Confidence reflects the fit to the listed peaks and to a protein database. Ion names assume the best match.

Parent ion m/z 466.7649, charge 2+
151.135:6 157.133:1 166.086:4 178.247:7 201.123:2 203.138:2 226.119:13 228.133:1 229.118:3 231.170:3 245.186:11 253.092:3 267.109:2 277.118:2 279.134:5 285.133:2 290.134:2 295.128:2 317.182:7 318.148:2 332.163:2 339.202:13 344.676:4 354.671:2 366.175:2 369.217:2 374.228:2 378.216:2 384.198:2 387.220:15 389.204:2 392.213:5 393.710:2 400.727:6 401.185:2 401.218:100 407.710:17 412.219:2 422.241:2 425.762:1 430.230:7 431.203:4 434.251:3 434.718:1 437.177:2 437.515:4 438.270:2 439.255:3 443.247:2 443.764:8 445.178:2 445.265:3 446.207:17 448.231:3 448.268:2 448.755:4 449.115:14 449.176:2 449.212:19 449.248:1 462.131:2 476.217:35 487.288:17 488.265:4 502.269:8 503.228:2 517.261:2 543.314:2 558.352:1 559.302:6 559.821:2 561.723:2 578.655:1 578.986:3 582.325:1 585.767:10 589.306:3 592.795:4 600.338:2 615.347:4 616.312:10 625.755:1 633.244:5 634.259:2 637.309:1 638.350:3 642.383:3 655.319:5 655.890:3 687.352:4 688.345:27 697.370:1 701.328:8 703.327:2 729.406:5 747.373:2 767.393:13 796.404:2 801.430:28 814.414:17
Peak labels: y_2 (245.186), b_6++ (344.676), y_3 (374.228), b_7-H2O++ (392.213), b_7++ (401.218), y_4 (445.265), b_4 (488.265), y_5 (558.352), b_5 (559.302), b_6 (688.345), b_7 (801.430)
Best hit: M[Oxidation]RALAELL
Confidence: 0.95
Theoretical neutral mass: 931.5161 Da | Precursor mass error: -0.9 ppm | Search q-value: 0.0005 | Source protein: Nck-associated protein 1-like (NCKAP1L, P55160) | Organism: Homo sapiens | Residues whose order the peaks leave open: M1-A3
Probably mixed in: ALM[Oxidation]GSPQLV/2 at m/z 466.25, with y_2 (231.170), b_3 (332.163), b_5 (476.217), y_5 (543.314), y_6 (600.338), b_7 (701.328), y_7 (747.373), b_8 (814.414)

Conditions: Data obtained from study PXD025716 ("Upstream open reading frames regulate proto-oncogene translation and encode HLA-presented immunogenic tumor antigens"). The sample was taken from Homo sapiens. Conditions of this sample: material: CD34-enriched hematopoietic progenitor cells from mobilized blood; clinical group: benign (no hematological malignancy); extract: HLA class I peptides (W6/32 immunoaffinity); method: nano-LC-MS/MS, Orbitrap Fusion Lumos, CID, positive. Note that the peptides were measured with no protease digestion. Ion dissociation was performed by CID.